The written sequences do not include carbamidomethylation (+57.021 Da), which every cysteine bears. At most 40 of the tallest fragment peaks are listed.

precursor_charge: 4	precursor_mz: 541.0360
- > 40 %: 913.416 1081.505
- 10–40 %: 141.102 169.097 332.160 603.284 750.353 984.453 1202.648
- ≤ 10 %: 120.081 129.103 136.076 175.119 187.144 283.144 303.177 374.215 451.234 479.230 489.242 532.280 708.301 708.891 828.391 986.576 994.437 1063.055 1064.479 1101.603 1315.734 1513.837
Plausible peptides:
1. QKEFDPTITDASLSLPSRR, probability 90%
Calculated mass: 2160.1175 Da
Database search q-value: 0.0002
Source protein: Caldesmon (CALD1, Q05682)
Protein's organism: Homo sapiens
Measured neutral mass: 2160.115 Da
Order taken from the database: Q1-D5, A11-R18
Peak identities: 120.08 is b2-H2O²⁺; 175.12 is y1; 708.89 is y13²⁺; 828.39 is b7-H2O; 986.58 is y9; 1101.60 is y10; 1202.65 is y11; 1315.73 is y12; 1513.84 is y14

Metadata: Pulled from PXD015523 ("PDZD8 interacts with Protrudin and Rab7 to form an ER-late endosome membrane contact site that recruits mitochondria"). Sampled organism(s): Homo sapiens. Digestion protease: trypsin. Measurements were performed with Q Exactive Plus as the instrument. Fragments with a clear isotope pattern were recalculated as singly charged ions.